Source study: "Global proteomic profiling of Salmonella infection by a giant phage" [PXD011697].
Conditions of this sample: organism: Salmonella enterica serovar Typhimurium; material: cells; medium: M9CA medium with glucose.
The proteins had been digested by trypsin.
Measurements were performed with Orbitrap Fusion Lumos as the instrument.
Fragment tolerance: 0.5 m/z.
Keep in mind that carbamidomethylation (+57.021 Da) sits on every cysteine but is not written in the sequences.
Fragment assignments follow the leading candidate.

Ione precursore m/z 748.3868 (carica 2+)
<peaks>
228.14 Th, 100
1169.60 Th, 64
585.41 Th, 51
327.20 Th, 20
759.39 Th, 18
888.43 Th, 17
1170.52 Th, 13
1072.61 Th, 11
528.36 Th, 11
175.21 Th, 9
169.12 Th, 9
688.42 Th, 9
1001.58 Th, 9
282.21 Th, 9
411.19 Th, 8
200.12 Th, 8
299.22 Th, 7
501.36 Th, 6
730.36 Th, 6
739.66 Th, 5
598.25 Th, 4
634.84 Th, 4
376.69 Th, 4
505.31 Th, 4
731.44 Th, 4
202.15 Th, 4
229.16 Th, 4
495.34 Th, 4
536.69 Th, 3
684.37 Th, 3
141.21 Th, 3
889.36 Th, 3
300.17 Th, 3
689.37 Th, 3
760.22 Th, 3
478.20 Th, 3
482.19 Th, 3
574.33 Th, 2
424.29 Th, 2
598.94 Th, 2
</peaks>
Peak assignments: {"175.21": "y1", "528.36": "y4", "688.42": "y5", "759.39": "y6", "888.43": "y7", "1001.58": "y8", "501.36": "y8 2+", "1072.61": "y9", "1169.60": "y10", "585.41": "y10 2+", "634.84": "y11 2+", "228.14": "b2", "327.20": "b3", "424.29": "b4", "495.34": "b5", "478.20": "b5-NH3", "200.12": "a2", "299.22": "a3", "689.37": "y5 isotope", "760.22": "y6 isotope", "889.36": "y7 isotope", "1170.52": "y10 isotope"}
Best candidate: (+26)-SNVPALEACPQKR, 75%
Neutral mass: 1494.759 Da